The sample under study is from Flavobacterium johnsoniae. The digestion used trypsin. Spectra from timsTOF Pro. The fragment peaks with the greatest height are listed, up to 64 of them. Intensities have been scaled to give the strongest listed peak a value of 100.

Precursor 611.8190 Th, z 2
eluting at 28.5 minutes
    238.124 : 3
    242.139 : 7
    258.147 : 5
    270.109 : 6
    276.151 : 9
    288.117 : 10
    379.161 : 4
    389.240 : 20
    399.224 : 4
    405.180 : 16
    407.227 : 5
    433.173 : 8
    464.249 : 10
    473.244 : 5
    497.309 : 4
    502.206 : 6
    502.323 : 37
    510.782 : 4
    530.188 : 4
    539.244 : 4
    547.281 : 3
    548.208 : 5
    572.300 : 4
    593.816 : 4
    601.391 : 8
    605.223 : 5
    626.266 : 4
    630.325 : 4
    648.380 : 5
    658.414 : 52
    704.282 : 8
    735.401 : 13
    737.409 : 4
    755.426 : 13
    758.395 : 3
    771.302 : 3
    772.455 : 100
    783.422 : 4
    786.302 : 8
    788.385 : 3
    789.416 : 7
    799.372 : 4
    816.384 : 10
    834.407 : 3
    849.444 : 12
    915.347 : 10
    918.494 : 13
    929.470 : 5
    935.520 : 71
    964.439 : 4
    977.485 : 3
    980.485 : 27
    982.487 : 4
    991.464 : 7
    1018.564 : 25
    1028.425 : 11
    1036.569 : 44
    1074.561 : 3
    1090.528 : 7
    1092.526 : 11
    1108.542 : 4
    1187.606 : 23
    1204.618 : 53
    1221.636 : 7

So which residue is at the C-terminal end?
Lysine, symbol K.

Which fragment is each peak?
258.15 -> y2-H2O | 270.11 -> b3-H2O | 288.12 -> b3 | 379.16 -> int(TYN) | 389.24 -> y3 | 433.17 -> b4-H2O | 502.32 -> y4 | 601.39 -> y5 | 605.22 -> b6-NH3 | 658.41 -> y6 | 704.28 -> b7-NH3 | 755.43 -> y7-NH3 | 772.46 -> y7 | 816.38 -> b8-H2O | 834.41 -> b8 | 918.49 -> y8-NH3 | 929.47 -> b9-H2O | 935.52 -> y8 | 1018.56 -> y9-H2O | 1036.57 -> y9

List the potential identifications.
GETYNGVLLEK
Posterior probability: 99%
Alternatives: none
Probable co-eluting peptide: IQMNSAIGPYK, charge 2, m/z 611.32; its peaks: 407.23 -> y3 | 464.25 -> y4 | 735.40 -> y7 | 849.44 -> y8 | 980.49 -> y9 | 1108.54 -> y10